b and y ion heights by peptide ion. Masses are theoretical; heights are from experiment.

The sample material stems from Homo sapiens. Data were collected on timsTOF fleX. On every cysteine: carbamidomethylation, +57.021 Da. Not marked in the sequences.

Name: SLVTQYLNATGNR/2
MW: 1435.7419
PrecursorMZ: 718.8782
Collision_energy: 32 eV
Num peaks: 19
289.162 503 y2
300.192 620 b3
346.183 999 y3
401.239 853 b4
447.231 671 y4
518.268 299 y5
529.298 314 b5
632.311 715 y6
692.361 984 b6
745.395 474 y7
805.445 539 b7
908.458 759 y8
919.488 211 b8
990.525 211 b9
1036.517 314 y9
1091.573 452 b10
1137.565 839 y10
1148.595 416 b11
1236.633 387 y11

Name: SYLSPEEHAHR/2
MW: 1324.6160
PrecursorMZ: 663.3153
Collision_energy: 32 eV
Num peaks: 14
251.103 353 b2
312.178 344 y2
364.187 467 b3
383.215 292 y3
451.219 999 b4
520.274 325 y4
649.316 306 y5
677.314 867 b6
778.359 302 y6
875.412 424 y7
962.444 302 y8
1014.453 207 b9
1075.528 302 y9
1151.512 146 b10

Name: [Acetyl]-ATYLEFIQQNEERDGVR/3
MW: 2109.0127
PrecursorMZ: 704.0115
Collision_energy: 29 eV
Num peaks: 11
378.166 749 b3
491.250 300 b4
551.765 400 y9(2+)
615.795 657 y10(2+)
620.293 549 b5
745.871 757 y12(2+)
767.361 171 b6
810.392 999 y13(2+)
866.934 521 y14(2+)
880.445 371 b7
948.466 657 y15(2+)

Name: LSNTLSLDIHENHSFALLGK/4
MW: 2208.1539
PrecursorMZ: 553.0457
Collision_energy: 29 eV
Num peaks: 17
317.218 678 y3
416.214 809 b4
501.340 642 y5
612.317 119 b11(2+)
616.330 369 b6
626.825 738 y11(2+)
648.408 678 y6
669.338 928 b12(2+)
683.367 999 y12(2+)
735.440 357 y7
740.881 809 y13(2+)
797.423 999 y14(2+)
840.939 963 y15(2+)
897.481 725 y16(2+)
948.005 619 y17(2+)
1115.584 654 y10
1252.643 571 y11

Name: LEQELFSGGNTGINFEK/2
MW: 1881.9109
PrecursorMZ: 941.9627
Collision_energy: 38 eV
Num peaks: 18
243.134 568 b2
276.155 212 y2
371.193 524 b3
500.235 356 b4
537.267 200 y4
613.319 387 b5
650.351 325 y5
707.372 343 y6
760.388 999 b6
808.420 206 y7
847.420 362 b7
904.441 275 b8
922.463 287 y8
961.463 319 b9
979.484 468 y9
1036.506 144 y10
1123.538 518 y11
1270.606 400 y12

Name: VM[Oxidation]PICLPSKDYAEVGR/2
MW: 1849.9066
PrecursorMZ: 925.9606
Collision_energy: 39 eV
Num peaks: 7
247.111 621 b2
344.164 865 b3
457.248 280 b4
694.352 658 y6
937.474 999 y8
1121.559 305 y10
1157.569 122 b10

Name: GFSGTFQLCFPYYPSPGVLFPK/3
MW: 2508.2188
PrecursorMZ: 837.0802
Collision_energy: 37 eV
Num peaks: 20
450.198 999 b5
471.276 752 y9(2+)
552.808 860 y10(2+)
603.386 594 y5
660.408 277 y6
682.866 910 y12(2+)
725.325 504 b7
756.400 920 y13(2+)
757.461 99 y7
838.409 781 b8
844.493 722 y8
892.958 999 y15(2+)
941.545 781 y9
998.440 247 b9
1104.609 99 y10
1145.508 564 b10
1267.672 435 y11
1364.725 504 y12
1405.625 465 b12
1568.688 860 b13

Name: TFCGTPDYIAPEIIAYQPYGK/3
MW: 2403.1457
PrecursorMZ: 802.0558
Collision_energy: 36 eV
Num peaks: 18
367.198 816 y3
464.250 559 y4
567.223 238 b5
592.309 633 y5
639.840 999 y11(2+)
675.359 504 y12(2+)
755.372 275 y6
779.303 724 b7
826.409 742 y7
919.472 229 y16(2+)
939.493 577 y8
942.366 596 b8
1052.578 486 y9
1055.450 376 b9
1126.487 440 b10
1278.673 825 y11
1349.710 513 y12
1352.583 330 b12

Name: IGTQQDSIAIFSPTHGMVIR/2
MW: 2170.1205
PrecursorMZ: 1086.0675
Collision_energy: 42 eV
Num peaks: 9
643.305 759 b6
712.392 413 y6
843.421 146 b8
910.493 706 y8
914.458 759 b9
1027.542 426 b10
1144.593 893 y10
1328.714 866 y12
1528.830 999 y14

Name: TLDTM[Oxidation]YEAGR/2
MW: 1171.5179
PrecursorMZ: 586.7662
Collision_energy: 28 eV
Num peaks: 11
303.178 395 y3
330.166 477 b3
431.214 363 b4
432.220 516 y4
578.249 318 b5
595.283 700 y5
742.319 401 y6
843.367 363 y7
870.355 134 b7
941.392 64 b8
958.393 999 y8

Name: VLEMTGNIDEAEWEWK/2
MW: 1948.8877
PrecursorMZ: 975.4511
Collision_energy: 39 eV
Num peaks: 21
333.192 999 y2
342.202 500 b3
462.235 457 y3
473.243 450 b4
574.291 366 b5
631.312 788 b6
648.314 239 y4
745.355 394 b7
777.357 478 y5
848.394 457 y6
858.439 450 b8
973.466 84 b9
977.436 345 y7
1092.463 760 y8
1102.509 359 b10
1173.546 359 b11
1205.547 394 y9
1302.588 232 b12
1376.612 711 y11
1477.659 387 y12
1608.700 471 y13

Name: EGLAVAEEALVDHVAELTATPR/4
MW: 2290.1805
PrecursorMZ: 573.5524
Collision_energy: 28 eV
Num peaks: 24
272.172 255 y2
300.155 443 b3
373.219 306 y3
444.257 275 y4
470.261 398 b5
541.298 260 b6
545.304 699 y5
547.801 622 y10(2+)
654.849 494 y12(2+)
658.388 275 y6
670.341 606 b7
711.391 770 y13(2+)
746.910 999 y14(2+)
787.431 250 y7
799.383 382 b8
811.431 398 y15(2+)
817.407 387 b16(2+)
858.468 449 y8
870.420 301 b9
957.536 428 y9
961.005 387 y18(2+)
983.504 301 b10
1094.595 219 y10
1209.622 224 y11